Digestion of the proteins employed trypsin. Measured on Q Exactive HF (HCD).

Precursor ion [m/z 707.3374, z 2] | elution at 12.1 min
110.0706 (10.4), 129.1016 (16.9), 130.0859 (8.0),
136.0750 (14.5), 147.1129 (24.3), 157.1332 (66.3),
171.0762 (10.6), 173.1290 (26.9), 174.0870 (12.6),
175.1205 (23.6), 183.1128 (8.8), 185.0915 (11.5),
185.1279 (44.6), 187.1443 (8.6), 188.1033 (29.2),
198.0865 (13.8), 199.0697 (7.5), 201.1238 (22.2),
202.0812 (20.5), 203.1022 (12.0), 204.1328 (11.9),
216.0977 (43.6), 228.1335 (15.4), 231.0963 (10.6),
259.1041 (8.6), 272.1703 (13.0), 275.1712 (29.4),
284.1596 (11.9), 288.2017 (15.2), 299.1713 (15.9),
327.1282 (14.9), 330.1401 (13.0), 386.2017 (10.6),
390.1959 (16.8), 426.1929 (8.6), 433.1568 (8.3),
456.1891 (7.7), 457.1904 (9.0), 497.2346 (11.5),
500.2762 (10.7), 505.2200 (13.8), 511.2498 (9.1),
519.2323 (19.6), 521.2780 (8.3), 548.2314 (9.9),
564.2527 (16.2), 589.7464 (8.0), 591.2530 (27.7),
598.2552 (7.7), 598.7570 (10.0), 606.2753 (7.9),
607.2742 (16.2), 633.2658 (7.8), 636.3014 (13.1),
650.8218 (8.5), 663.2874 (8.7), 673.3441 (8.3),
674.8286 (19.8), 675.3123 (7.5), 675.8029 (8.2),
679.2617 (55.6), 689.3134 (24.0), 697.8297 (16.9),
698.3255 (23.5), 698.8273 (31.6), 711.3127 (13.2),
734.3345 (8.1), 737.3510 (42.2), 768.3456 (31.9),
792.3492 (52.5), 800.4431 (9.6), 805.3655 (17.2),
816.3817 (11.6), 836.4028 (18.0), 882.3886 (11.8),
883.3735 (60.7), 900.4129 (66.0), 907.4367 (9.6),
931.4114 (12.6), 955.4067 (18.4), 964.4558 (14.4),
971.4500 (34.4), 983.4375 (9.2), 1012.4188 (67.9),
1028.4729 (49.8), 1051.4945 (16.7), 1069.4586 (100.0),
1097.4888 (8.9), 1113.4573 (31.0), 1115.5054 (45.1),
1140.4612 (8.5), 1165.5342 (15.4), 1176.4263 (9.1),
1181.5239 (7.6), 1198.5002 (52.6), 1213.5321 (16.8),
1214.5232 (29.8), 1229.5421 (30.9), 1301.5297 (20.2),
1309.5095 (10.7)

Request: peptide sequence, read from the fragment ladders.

The precursor m/z of 707.3374 at charge 2+ translates to a neutral mass of 1412.660 Da.

The y series is read from the C-terminus and starts from water plus a proton (19.018):
y1 147.1129: +128.0951 = K
y2 275.1712: +128.0583 = Q
y4 521.2780: +246.1068 = a gap, perhaps M(+15.99) + V
y5 636.3014: +115.0234 = D
y6 737.3510: +101.0496 = T
y7 900.4129: +163.0619 = Y
y8 971.4500: +71.0371 = A
y9 1028.4729: +57.0229 = G
y10 1115.5054: +87.0325 = S
y11 1229.5421: +114.0367 = N
End of the y ladder to MH+: 184.13 = a gap, perhaps A + L/I

The b ladder begins at 1.007 (a proton) and is read from the N-terminus:
b2 185.1279: +184.1206 = a gap, perhaps A + L/I
b3 299.1713: +114.0434 = N
b4 386.2017: +87.0304 = S

Together the steps give (184.1206 Da)NSGAYTD(246.1068 Da)QK, with each open stretch written as its mass.

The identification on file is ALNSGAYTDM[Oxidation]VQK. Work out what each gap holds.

AL weighs 184.121, for the gap of 184.1206.
M[Oxidation]V weighs 246.104, for the gap of 246.1068.
Its calculated mass is 1412.661 Da, and the precursor gives 1412.660.

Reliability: near certain, 99%
Annotated peaks: 157.1332 a2 | 900.4129 y7 | 1028.4729 y9 | 1115.5054 y10 | 185.1279 b2 | 737.3510 y6 | 971.4500 y8 | 698.8273 parent-17^2+ | 1229.5421 y11 | 275.1712 y2 | 147.1129 y1 | 698.3255 parent-18^2+ | 129.1016 y1-18 | 299.1713 b3 | 136.0750 immonium Y | 636.3014 y5 | 330.1401 internal NSGA | 497.2346 b6-17 | 386.2017 b4 | 1097.4888 y10-18 | 259.1041 internal NSG | 521.2780 y4 | 130.0859 y1-17 | 606.2753 y11-18^2+
Probable second peptide in the scan: NTEGGYLC[Carbamidomethyl]SC[Carbamidomethyl]PR (2+), giving 175.1205 y1 | 216.0977 b2 | 272.1703 y2 | 519.2323 y4 | 679.2617 y5 | 792.3492 y6 | 955.4067 y7 | 1069.4586 y9 | 1198.5002 y10